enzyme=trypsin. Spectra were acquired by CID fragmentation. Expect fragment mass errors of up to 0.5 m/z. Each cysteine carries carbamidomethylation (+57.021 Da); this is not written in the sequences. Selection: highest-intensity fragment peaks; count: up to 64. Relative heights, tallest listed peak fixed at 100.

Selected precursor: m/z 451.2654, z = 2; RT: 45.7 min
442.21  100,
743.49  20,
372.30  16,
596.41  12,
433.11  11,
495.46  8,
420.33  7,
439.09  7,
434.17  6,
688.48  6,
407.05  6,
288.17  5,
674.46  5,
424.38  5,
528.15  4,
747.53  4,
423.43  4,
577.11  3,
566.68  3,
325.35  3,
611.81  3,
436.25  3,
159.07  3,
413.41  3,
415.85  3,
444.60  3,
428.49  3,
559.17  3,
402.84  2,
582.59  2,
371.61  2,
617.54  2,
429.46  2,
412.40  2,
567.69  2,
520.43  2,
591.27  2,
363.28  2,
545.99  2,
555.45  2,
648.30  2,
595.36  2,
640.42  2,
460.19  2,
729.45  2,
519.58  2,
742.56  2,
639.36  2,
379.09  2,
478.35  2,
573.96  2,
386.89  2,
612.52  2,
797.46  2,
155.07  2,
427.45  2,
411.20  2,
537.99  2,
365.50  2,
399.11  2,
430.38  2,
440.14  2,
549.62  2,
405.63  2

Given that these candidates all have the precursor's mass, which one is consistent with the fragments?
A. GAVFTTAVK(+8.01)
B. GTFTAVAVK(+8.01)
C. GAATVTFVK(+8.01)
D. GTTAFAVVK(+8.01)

B.

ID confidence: very high, 99%
Labelled peaks: b2 = 159.07 | b3-H2O = 288.17 | y3 = 325.35 | y7 2+ = 372.30 | y4 = 424.38 | precursor-H2O 2+ = 442.21 | y5 = 495.46 | y6 = 596.41 | y7 = 743.49 | b8 = 747.53